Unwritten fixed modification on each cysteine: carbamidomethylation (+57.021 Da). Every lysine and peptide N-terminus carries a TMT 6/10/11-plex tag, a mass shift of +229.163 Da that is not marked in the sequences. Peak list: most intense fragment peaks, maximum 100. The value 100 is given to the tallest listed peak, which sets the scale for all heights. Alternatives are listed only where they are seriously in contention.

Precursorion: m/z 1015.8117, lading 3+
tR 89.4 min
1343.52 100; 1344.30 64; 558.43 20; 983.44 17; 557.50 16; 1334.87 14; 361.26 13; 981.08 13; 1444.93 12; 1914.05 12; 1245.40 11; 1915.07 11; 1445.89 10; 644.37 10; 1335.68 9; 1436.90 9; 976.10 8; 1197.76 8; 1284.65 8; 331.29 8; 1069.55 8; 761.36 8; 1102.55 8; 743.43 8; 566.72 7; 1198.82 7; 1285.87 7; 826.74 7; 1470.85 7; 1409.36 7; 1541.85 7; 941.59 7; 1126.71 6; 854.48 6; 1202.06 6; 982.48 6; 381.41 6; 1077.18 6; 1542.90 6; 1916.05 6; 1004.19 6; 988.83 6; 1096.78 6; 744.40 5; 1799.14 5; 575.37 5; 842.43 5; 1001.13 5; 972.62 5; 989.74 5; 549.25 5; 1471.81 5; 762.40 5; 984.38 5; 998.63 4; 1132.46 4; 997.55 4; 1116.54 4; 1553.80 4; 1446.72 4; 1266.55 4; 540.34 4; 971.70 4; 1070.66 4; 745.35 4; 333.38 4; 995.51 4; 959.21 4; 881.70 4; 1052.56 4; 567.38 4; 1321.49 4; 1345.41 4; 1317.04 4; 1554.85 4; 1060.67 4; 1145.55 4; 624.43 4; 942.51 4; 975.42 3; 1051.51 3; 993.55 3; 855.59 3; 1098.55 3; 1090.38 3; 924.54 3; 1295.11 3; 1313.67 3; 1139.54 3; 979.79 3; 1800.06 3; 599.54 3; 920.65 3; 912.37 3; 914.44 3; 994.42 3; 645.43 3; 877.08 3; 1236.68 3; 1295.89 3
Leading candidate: MPVSPISQGASWAQEDQQDADEDRR - 0.99
Elemental formula: C123[13C]4H198N37[15N]O47S | Theoretical neutral mass: 3044.4097 Da | Mass error: +1.2 ppm | Intensity explained: 45% | Backbone bonds with an ion: 16 of 24 | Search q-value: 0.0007 | Protein: Mixed lineage kinase domain-like protein (MLKL, Q8NB16) | Position in protein: 122-146 | Protein's organism: Homo sapiens | Observed mass: 3044.413 Da
Identified fragments: {"331.29": "y2", "361.26": "b1", "557.50": "b3", "558.43": "y4-NH3", "575.37": "y4", "644.37": "b4", "645.43": "b4 isotope", "743.43": "y6-H2O", "761.36": "y6", "762.40": "y6 isotope", "854.48": "b6", "855.59": "b6 isotope", "941.59": "b7", "942.51": "b7 isotope", "1052.56": "b8-NH3", "1069.55": "b8", "1070.66": "b8 isotope", "1126.71": "b9", "1132.46": "y9", "1197.76": "b10", "1198.82": "b10 isotope", "1245.40": "y22(2+)", "1284.65": "b11", "1343.52": "y24(2+)", "1470.85": "b12", "1471.81": "b12 isotope", "1541.85": "b13", "1542.90": "b13 isotope", "1799.14": "b15", "1800.06": "b15 isotope", "1914.05": "b16", "1915.07": "b16 isotope"}

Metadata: The sample is from Homo sapiens. Recorded for this sample: material: GFP-trap pulldown from cultured cells; treatment: GFP-trap pull-down; method: TMT 10plex, high-pH fractionated, SPS-MS3, Proteome Discoverer result file. Protease for the digest: trypsin. Fragmentation used: CID. Low-resolution MS/MS; allow 0.5 m/z on fragment masses.